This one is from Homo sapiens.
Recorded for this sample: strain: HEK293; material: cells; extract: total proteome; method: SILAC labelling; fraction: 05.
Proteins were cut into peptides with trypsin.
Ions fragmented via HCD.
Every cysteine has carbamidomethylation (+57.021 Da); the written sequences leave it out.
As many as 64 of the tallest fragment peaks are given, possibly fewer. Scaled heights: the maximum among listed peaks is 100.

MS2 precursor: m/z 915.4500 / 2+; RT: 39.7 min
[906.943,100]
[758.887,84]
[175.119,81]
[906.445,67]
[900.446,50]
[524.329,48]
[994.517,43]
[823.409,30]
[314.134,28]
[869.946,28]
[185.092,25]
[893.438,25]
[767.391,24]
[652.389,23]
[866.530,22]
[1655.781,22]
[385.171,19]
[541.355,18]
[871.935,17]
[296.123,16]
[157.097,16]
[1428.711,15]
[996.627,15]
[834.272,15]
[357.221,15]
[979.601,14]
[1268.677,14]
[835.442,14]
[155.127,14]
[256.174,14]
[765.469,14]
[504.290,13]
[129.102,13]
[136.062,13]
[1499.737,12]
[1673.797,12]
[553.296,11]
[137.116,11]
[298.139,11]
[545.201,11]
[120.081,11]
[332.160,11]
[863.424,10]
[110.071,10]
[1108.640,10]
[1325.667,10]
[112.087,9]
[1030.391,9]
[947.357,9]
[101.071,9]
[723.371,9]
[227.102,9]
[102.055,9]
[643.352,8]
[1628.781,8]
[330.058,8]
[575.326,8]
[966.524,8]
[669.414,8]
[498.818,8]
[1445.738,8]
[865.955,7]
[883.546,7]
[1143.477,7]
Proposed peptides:
  SPEACCELTLQPLRR - 0.99
Formula: C75H128N24O25S2
Theoretical neutral mass: 1828.8924 Da
Error: -3.8 ppm
Cleavages seen: 10 of 14
Species: Homo sapiens
Residues the ladder does not order: C6-E7, T9-L10, P12-R14
Annotation:
906.943  p-17^2
758.887  y(12)^2
175.119  y(1)
906.445  p-18^2
524.329  y(4)-17
823.409  y(13)^2
314.134  b(3)
185.092  b(2)
652.389  y(5)-17
1655.781  b(14)
385.171  b(4)
541.355  y(4)
871.935  y(14)^2
296.123  b(3)-18
157.097  a(2)
1428.711  y(11)-17
996.627  y(8)
834.272  b(7)
979.601  y(8)-17
1268.677  y(10)-17
765.469  y(6)-17
1499.737  y(12)-17
298.139  internal PEA
545.201  b(5)
863.424  y(14)-17^2
1108.640  y(9)-17
112.087  immonium R-17
1030.391  b(9)-18
947.357  b(8)
101.071  immonium Q
723.371  y(11)^2
227.102  internal PE
102.055  immonium E
643.352  y(10)^2
1628.781  y(13)-17
669.414  y(5)
498.818  y(8)^2
1445.738  y(11)
883.546  y(7)
1143.477  b(10)-18